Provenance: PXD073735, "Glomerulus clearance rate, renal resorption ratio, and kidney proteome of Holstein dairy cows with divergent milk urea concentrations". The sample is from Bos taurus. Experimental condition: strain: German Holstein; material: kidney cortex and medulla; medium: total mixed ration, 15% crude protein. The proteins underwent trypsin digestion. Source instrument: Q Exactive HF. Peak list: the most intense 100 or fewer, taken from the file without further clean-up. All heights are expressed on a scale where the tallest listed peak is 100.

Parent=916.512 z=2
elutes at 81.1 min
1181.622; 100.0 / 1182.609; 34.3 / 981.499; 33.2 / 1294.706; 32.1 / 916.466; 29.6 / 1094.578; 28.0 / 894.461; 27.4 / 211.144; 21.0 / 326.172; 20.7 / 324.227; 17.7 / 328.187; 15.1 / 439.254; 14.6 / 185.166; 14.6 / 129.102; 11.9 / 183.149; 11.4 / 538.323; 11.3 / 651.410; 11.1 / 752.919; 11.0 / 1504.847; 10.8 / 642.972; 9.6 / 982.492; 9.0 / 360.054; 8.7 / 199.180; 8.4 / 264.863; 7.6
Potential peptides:
1) IVDPLISLSGEYSIIGR 0.90
Mods: none
Formula: C83H138N20O26
Monoisotopic mass: 1831.0091 Da
Intensity explained: 76%
Backbone bonds with an ion: 6 of 16
Observed mass: 1831.009 Da
Peptide ends: one end was not made by the enzyme
Peak identities:
894.461 → y8
981.499 → y9
1094.578 → y10
1181.622 → y11
1294.706 → y12
1504.847 → y14
752.919 → y14++
328.187 → b3
538.323 → b5
651.410 → b6
185.166 → a2
183.149 → int. PL-CO
211.144 → int. PL
324.227 → int. PLI
326.172 → int. DPL
439.254 → int. DPLI